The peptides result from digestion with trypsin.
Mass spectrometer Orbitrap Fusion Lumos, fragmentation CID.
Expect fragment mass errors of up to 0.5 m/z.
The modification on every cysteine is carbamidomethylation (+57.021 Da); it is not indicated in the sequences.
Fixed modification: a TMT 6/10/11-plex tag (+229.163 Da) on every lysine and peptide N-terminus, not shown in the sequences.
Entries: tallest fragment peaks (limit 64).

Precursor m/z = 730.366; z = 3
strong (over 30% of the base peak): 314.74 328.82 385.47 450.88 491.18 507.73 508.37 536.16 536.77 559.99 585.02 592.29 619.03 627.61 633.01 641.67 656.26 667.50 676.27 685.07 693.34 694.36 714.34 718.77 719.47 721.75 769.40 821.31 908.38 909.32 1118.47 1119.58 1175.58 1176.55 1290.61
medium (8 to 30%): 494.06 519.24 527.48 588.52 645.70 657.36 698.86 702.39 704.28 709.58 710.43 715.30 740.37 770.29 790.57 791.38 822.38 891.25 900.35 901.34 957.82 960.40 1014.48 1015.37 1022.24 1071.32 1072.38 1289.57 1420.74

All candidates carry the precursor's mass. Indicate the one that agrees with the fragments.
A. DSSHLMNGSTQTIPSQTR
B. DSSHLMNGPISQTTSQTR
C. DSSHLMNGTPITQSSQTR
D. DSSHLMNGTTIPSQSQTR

The answer is B.

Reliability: 99%
Labelled peaks:
* 491.18 = y4
* 592.29 = y5
* 693.34 = y6
* 821.31 = y7
* 908.38 = y8
* 1118.47 = y10
* 559.99 = y10²⁺
* 1175.58 = y11
* 588.52 = y11²⁺
* 1289.57 = y12
* 645.70 = y12²⁺
* 1420.74 = y13
* 519.24 = b3
* 656.26 = b4
* 328.82 = b4²⁺
* 769.40 = b5
* 900.35 = b6
* 450.88 = b6²⁺
* 1014.48 = b7
* 507.73 = b7²⁺
* 1071.32 = b8
* 536.16 = b8²⁺
* 585.02 = b9²⁺
* 641.67 = b10²⁺
* 685.07 = b11²⁺
* 957.82 = b16²⁺
* 790.57 = b13-H2O²⁺
* 657.36 = b4 13C
* 694.36 = y6 13C
* 770.29 = b5 13C
* 822.38 = y7 13C
* 901.34 = b6 13C
* 909.32 = y8 13C
* 1119.58 = y10 13C